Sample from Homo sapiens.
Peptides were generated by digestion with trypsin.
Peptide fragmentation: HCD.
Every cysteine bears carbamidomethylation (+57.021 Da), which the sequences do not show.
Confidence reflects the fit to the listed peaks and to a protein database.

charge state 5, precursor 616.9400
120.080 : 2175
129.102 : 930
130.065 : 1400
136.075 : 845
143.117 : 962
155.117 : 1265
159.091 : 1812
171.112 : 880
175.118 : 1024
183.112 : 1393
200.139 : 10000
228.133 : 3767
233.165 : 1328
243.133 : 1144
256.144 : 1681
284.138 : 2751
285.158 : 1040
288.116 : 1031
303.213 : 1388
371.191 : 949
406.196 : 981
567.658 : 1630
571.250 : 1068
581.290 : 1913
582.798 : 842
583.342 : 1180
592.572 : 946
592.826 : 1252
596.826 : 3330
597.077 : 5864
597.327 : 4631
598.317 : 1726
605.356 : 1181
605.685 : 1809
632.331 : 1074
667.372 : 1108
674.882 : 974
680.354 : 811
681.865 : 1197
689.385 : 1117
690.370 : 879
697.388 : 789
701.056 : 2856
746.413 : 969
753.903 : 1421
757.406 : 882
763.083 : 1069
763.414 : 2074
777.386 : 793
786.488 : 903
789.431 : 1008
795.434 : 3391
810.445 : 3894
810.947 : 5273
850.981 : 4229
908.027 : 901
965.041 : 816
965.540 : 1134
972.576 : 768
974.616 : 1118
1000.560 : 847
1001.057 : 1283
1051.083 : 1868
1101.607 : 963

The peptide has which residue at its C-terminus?
Arginine, i.e. R.

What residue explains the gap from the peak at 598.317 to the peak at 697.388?
Measured gap 99.071 versus residue mass 99.068: a match to valine (V).

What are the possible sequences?
NLGIEAVPWTADIPLKVVGMFPSRGEKR
Conf.: very high
Competing matches: none in contention

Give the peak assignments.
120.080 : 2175 [imm. F]
129.102 : 930 [none]
130.065 : 1400 [none]
136.075 : 845 [none]
143.117 : 962 [int LG-CO]
155.117 : 1265 [none]
159.091 : 1812 [imm. W]
171.112 : 880 [int LG]
175.118 : 1024 [y1]
183.112 : 1393 [none]
200.139 : 10000 [a2]
228.133 : 3767 [b2]
233.165 : 1328 [none]
243.133 : 1144 [int IE]
256.144 : 1681 [int PW-CO]
284.138 : 2751 [int PW]
285.158 : 1040 [b3]
288.116 : 1031 [int TAD]
303.213 : 1388 [y2]
371.191 : 949 [int GIEA]
406.196 : 981 [none]
567.658 : 1630 [y15+++]
571.250 : 1068 [int PWTAD]
581.290 : 1913 [b6-NH3]
582.798 : 842 [y10++]
583.342 : 1180 [none]
592.572 : 946 [none]
592.826 : 1252 [none]
596.826 : 3330 [none]
597.077 : 5864 [none]
597.327 : 4631 [none]
598.317 : 1726 [b6]
605.356 : 1181 [y16+++]
605.685 : 1809 [y16+++ M+1]
632.331 : 1074 [y11++]
667.372 : 1108 [y18+++]
674.882 : 974 [none]
680.354 : 811 [b7-NH3]
681.865 : 1197 [y12++]
689.385 : 1117 [none]
690.370 : 879 [none]
697.388 : 789 [b7]
701.056 : 2856 [y19+++]
746.413 : 969 [none]
753.903 : 1421 [none]
757.406 : 882 [none]
763.083 : 1069 [y20+++]
763.414 : 2074 [y20+++ M+1]
777.386 : 793 [none]
786.488 : 903 [none]
789.431 : 1008 [none]
795.434 : 3391 [y21+++]
810.445 : 3894 [none]
810.947 : 5273 [none]
850.981 : 4229 [y15++]
908.027 : 901 [none]
965.041 : 816 [y17++]
965.540 : 1134 [y17++ M+1]
972.576 : 768 [none]
974.616 : 1118 [none]
1000.560 : 847 [y18++]
1001.057 : 1283 [y18++ M+1]
1051.083 : 1868 [y19++]
1101.607 : 963 [none]